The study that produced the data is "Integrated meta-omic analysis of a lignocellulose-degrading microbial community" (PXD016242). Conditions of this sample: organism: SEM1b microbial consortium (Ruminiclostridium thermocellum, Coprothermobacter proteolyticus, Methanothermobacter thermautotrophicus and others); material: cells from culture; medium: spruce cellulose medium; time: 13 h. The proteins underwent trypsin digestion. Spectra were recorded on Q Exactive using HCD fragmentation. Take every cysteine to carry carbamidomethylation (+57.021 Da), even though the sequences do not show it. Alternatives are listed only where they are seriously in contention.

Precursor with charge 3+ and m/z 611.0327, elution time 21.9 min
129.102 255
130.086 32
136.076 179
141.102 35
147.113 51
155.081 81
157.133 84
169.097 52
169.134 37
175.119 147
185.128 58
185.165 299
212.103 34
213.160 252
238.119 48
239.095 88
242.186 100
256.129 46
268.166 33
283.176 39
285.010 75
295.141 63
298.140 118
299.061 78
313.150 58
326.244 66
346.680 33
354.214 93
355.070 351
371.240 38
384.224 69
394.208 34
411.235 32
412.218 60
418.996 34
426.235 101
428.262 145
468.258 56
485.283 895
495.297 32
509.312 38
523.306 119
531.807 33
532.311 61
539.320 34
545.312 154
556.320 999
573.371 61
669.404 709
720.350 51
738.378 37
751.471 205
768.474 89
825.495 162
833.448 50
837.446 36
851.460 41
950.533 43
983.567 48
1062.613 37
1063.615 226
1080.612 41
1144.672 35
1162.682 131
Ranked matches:
1) VLLKPAPEGTGVIAGGPVR - good
2) VLLKPAEPGTGVIAGGPVR - speculative
The order of two neighbouring residues is in doubt.
Elemental formula: C83H143N23O23
Calculated mass: 1830.0727 Da
Precursor mass error: +1.9 ppm
Bond coverage: 11 of 18
Protein match: Small ribosomal subunit protein uS5 (rpsE, F4LSV2)
Order not fixed by the main ion series: V1-L2, K4-E8, G9-T10, P17-V18
Annotated peaks for the first candidate:
PA-CO internal	141.10
GP internal	155.08
IA-CO internal	157.13
PA internal	169.10
y1	175.12
IA internal	185.13
a2	185.17
GGP internal	212.10
b2	213.16
LK internal	242.19
APE internal	298.14
b3	326.24
y3-NH3	354.21
y3	371.24
y4-NH3	411.24
y4	428.26
y5-NH3	468.26
y5	485.28
b11-H2O^2+	523.31
b11^2+	532.31
y6	556.32
y7	669.40
y8	768.47
y9	825.50
y11	983.57
b11	1063.62
b12-H2O	1144.67
b12	1162.68